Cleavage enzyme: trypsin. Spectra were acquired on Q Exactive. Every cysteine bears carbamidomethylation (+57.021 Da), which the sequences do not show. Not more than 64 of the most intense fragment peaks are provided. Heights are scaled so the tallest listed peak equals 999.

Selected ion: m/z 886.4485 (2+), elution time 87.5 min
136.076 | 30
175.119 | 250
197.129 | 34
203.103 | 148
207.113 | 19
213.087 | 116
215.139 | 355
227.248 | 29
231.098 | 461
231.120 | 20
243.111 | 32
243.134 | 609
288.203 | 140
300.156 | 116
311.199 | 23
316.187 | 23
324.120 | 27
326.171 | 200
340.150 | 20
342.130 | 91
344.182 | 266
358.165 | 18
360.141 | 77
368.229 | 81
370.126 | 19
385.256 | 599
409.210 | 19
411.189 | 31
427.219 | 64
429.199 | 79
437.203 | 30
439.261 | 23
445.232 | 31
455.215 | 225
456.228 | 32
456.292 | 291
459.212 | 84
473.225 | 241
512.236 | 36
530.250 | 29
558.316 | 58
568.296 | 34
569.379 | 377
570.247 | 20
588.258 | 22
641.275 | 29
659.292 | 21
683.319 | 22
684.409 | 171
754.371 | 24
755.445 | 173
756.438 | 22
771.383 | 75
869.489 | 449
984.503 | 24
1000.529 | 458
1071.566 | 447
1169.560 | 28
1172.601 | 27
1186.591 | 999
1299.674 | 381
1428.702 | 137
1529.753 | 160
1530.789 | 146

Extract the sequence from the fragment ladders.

The precursor ion (m/z 886.4485, charge 2+) has a neutral mass of 1770.882 Da.

y ladder, read from the C-terminal end, beginning with water plus a proton (19.018):
y1 175.119: +156.101 = R
y2 288.203: +113.084 = L/I
y3 385.256: +97.053 = P
y4 456.292: +71.036 = A
y5 569.379: +113.087 = L/I
y6 684.409: +115.030 = D
y7 755.445: +71.036 = A
y8 869.489: +114.044 = N
y9 1000.529: +131.040 = M
y10 1071.566: +71.037 = A
y11 1186.591: +115.025 = D
y12 1299.674: +113.083 = L/I
y13 1428.702: +129.028 = E
y14 1529.753: +101.051 = T
End of the y ladder to MH+: 242.14 = a gap consistent with E + L/I, or K + N

b fragments, read from the N-terminus, starting with one proton (1.007):
b2 243.134: +242.127 = a gap consistent with E + L/I, or K + N
b3 344.182: +101.048 = T
b4 473.225: +129.043 = E

Sequence with mass gaps: <gap 242.127>TELDAMNADLAPLR. Mass does not tell L from I, so L stands for either.

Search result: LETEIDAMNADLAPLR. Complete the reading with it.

- LE: calculated 242.127, observed 242.127
Calculated mass 1770.882 Da; observed 1770.882 Da.

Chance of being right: 0.99
Assigned peaks:
ion	m/z
y1	175.119
y2	288.203
y3	385.256
y4	456.292
y5	569.379
y6	684.409
y7	755.445
y8	869.489
y9	1000.529
y10	1071.566
y11	1186.591
y12	1299.674
y13	1428.702
y14	1529.753
b2	243.134
b3	344.182
b4	473.225
y3-NH3	368.229
y4-NH3	439.261
y11-NH3	1169.560
b3-H2O	326.171
b4-H2O	455.215
b5-H2O	568.296
b6-H2O	683.319
b7-H2O	754.371
a2	215.139
a3	316.187
a4	445.232
internal ET-CO	203.103
internal ET-H2O	213.087
internal ET	231.098
internal IDA	300.156
internal ETE-H2O	342.130
internal ETE	360.141
internal EIDA	429.199
internal TEID	459.212